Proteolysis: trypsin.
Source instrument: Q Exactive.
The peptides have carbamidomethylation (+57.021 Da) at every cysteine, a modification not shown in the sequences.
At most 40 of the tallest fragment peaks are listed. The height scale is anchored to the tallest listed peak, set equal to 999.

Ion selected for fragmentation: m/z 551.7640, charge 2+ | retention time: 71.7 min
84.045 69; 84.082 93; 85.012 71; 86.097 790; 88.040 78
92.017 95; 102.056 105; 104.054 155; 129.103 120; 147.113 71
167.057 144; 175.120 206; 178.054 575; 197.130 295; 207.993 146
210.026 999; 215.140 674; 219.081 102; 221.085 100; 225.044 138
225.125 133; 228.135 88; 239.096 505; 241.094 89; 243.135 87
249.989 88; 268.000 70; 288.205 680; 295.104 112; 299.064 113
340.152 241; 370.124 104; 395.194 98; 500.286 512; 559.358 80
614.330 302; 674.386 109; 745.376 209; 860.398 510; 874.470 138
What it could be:
* EIDMNPDLR, probability 0.99
Theoretical neutral mass: 1101.5125 Da
Explained intensity: 51%
Bond coverage: 6 of 8
Order taken from the database: E1-I2, P6-D7
Assignments:
84.05,imm E-H2O
86.10,imm L/I
88.04,imm D
102.06,a1
104.05,imm M
175.12,y1
215.14,a2
225.13,b2-H2O
243.14,b2
288.21,y2
340.15,b3-H2O
500.29,y4
614.33,y5
745.38,y6
860.40,y7